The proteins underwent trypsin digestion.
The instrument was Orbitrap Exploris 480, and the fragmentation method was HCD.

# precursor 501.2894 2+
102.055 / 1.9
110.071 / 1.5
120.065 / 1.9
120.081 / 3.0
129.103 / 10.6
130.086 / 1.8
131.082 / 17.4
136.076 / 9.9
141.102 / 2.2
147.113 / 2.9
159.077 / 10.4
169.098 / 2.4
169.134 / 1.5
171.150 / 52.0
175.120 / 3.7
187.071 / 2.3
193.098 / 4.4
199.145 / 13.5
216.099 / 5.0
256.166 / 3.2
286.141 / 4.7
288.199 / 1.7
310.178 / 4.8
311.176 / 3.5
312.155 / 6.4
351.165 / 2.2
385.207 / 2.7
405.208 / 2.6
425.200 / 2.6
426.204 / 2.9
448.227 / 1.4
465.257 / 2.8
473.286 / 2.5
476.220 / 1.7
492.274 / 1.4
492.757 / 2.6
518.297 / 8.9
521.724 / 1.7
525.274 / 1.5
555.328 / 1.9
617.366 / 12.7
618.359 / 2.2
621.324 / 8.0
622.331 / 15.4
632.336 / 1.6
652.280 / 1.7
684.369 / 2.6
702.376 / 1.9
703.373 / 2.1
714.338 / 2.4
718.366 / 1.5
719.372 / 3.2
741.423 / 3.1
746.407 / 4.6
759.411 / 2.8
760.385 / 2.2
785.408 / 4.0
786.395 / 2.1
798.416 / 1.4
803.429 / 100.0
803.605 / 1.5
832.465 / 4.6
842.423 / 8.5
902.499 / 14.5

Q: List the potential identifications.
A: VVGEVIRET
Reliability: very strong

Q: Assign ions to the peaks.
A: 102.055 y1-H2O | 120.065 y1 | 159.077 int(GE-CO) | 171.150 a2 | 187.071 int(GE) | 199.145 b2 | 256.166 b3 | 286.141 int(VGE) | 385.207 b4 | 405.208 y3 | 492.274 precursor-H2O^2 | 518.297 y4 | 617.366 y5 | 746.407 y6 | 785.408 y7-H2O | 786.395 y7-NH3 | 803.429 y7 | 902.499 y8

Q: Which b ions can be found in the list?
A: b2, b3 and b4.

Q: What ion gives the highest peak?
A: The ion y7 accounts for m/z 803.429: the last 7 residues (GEVIRET), charge 1+.

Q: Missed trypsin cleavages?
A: It contains 1, located after R7.